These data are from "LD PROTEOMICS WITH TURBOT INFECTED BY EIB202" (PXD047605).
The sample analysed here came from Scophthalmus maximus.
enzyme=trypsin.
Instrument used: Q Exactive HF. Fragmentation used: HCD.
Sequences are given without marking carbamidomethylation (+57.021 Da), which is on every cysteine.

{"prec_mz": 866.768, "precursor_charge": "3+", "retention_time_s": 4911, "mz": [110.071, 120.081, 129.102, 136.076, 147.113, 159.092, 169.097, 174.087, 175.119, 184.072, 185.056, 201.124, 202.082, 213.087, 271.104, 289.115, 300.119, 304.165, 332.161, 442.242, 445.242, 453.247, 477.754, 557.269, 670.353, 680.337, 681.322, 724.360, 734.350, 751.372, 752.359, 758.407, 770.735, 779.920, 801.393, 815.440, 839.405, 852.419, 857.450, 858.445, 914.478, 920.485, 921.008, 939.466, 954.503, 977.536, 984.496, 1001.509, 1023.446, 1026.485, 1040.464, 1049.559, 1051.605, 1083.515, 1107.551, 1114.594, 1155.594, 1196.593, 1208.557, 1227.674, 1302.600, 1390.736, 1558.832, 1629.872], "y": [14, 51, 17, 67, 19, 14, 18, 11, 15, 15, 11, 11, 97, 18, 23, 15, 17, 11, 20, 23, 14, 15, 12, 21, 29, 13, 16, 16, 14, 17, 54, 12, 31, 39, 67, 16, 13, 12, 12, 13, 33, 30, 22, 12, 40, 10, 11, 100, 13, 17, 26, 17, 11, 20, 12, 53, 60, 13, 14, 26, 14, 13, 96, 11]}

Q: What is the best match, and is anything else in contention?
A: {"NSSPDSGGGPLAPAYLLSIMIDHASK": "99%"}

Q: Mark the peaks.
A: 110.071 immonium H, 129.102 y1-H2O+, 136.076 immonium Y, 147.113 y1+, 169.097 AP internal, 174.087 a2+, 184.072 b2-H2O+, 185.056 b2-NH3+, 201.124 LS internal, 202.082 b2+, 213.087 PD internal, 271.104 b3-H2O+, 289.115 b3+, 300.119 SPD internal, 332.161 PAY internal, 442.242 y4+, 445.242 PAYL internal, 557.269 y5+, 670.353 y6+, 770.735 y23+++, 779.920 y14++, 801.393 y7+, 815.440 y15++, 914.478 y8+, 977.536 y19++, 1001.509 y9+, 1023.446 b12-NH3+, 1040.464 b12+, 1049.559 y21++, 1114.594 y10+, 1155.594 y23++, 1208.557 b14+, 1227.674 y11+, 1390.736 y12+, 1558.832 y14+, 1629.872 y15+
Further peaks fit a co-eluting peptide: DSM[+15.9949]SVFFDAGLLFESSTASGTPYR [z=3] - 175.119 y1+, 680.337 y6+, 751.372 y7+, 852.419 y8+, 1026.485 y10+, 1302.600 y12+